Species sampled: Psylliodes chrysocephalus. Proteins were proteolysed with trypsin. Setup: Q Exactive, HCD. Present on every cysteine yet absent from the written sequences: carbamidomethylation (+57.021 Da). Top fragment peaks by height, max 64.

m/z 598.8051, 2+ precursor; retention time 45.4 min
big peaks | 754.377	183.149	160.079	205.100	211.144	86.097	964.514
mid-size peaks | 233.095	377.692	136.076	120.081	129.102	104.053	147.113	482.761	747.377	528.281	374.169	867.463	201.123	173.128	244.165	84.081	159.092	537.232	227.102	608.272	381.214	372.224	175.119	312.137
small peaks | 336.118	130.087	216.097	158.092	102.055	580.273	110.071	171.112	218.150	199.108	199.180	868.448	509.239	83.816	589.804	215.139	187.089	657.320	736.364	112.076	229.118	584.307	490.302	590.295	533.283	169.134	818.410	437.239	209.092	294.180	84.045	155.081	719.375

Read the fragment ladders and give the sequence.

The precursor at m/z 598.8051, charge 2+, has a neutral mass of 1195.596 Da.

In the y series, reading runs from the C-terminus and begins at water plus a proton (19.018):
y1 147.113: +128.095 = K
y2 218.150: +71.037 = A
y3 381.214: +163.064 = Y
y4 528.281: +147.067 = F
y5 657.320: +129.039 = E
y6 754.377: +97.057 = P
y7 867.463: +113.086 = L/I
y8 964.514: +97.051 = P
Intact peptide (MH+) less the final y ion: 232.09 = a gap, perhaps M + T

Reading, N- to C-terminus: [gap 232.09]PLPEFYAK (unresolved stretches are given as masses). Leu and Ile weigh the same, so both are written L.

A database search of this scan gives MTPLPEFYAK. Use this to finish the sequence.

232.09 = MT (calculated 232.088)
Calculated mass 1195.595 Da; observed 1195.596 Da.

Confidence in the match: 99%
Peak identities: 754.377 is y6+, 183.149 is PL-CO internal, 205.100 is a2+, 211.144 is PL internal, 86.097 is imm. L/I, 964.514 is y8+, 233.095 is b2+, 377.692 is y6++, 136.076 is imm. Y, 120.081 is imm. F, 129.102 is y1-H2O+, 104.053 is imm. M, 147.113 is y1+, 482.761 is y8++, 528.281 is y4+, 374.169 is PEF internal, 867.463 is y7+, 201.123 is y2-NH3+, 84.081 is imm. K-NH3, 537.232 is PEFY internal, 227.102 is PE internal, 608.272 is PEFYA internal, 381.214 is y3+, 312.137 is b3-H2O+, 130.087 is y1-NH3+, 102.055 is imm. E, 171.112 is TP-CO internal, 218.150 is y2+, 199.108 is TP internal, 589.804 is prec-H2O++, 657.320 is y5+, 736.364 is y6-H2O+, 584.307 is PLPEF internal, 590.295 is prec-NH3++, 533.283 is y9++, 437.239 is PLPE internal, 209.092 is PE-H2O internal, 84.045 is imm. E-H2O